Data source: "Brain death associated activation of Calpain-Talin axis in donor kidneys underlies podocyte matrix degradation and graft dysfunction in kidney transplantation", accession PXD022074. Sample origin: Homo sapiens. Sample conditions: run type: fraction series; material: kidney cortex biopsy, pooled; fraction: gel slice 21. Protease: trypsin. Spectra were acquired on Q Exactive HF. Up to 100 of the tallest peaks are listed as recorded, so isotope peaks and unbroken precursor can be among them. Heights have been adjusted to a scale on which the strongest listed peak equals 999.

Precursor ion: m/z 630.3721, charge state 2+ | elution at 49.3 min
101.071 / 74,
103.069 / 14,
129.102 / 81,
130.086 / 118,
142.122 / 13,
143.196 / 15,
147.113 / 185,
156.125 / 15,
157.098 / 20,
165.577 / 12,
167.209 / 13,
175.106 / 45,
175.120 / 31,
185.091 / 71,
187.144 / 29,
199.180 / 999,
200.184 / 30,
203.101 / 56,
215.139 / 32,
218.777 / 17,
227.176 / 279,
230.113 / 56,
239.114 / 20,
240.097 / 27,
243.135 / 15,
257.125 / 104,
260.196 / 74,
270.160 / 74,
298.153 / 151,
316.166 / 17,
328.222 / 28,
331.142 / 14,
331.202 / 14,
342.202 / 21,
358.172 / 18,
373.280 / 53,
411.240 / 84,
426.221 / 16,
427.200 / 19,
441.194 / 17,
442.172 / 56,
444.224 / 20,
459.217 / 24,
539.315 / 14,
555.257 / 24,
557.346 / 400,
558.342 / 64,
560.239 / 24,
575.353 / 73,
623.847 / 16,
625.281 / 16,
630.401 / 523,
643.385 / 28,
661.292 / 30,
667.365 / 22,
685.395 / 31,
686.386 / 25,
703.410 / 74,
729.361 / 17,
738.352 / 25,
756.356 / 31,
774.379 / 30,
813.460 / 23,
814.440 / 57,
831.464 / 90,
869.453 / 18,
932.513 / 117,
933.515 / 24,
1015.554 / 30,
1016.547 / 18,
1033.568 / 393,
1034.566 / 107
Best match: LITTQQW[+15.9949]LIK (high, 90%)
Formula: C59H98N14O16; Precursor error: +0.9 ppm; Share of listed intensity explained: 72%; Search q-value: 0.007; Protein match: ATP synthase F(0) complex subunit a (MT-ATP6, P00846); Position in protein: 42-51; Organism: Homo sapiens; Measured neutral mass: 1258.730 Da; Residues the ladder does not order: none
Labelled peaks: 199.180: a2, 557.346: y4-H2O, 1033.568: y8, 227.176: b2, 147.113: y1, 130.086: y1-NH3, 932.513: y7, 1034.566: y8 isotope, 257.125: int QQ, 831.464: y6, 129.102: y1-H2O, 260.196: y2, 101.071: Q immonium, 703.410: y5, 575.353: y4, 185.091: int TT-H2O, 814.440: y6-NH3, 230.113: int TQ, 203.101: int TT, 373.280: y3, 175.106: int TT-CO, 215.139: int IT, 685.395: b6, 200.184: a2 isotope, 1015.554: y8-H2O, 187.144: int IT-CO, 328.222: b3, 686.386: y5-NH3, 459.217: int TTQQ, 933.515: y7 isotope, 667.365: b6-H2O, 444.224: int QW[+15.9949]L, 358.172: int TQQ, 869.453: b7-H2O, 316.166: int W[+15.9949]L, 539.315: b5-H2O, 331.142: int QW[+15.9949]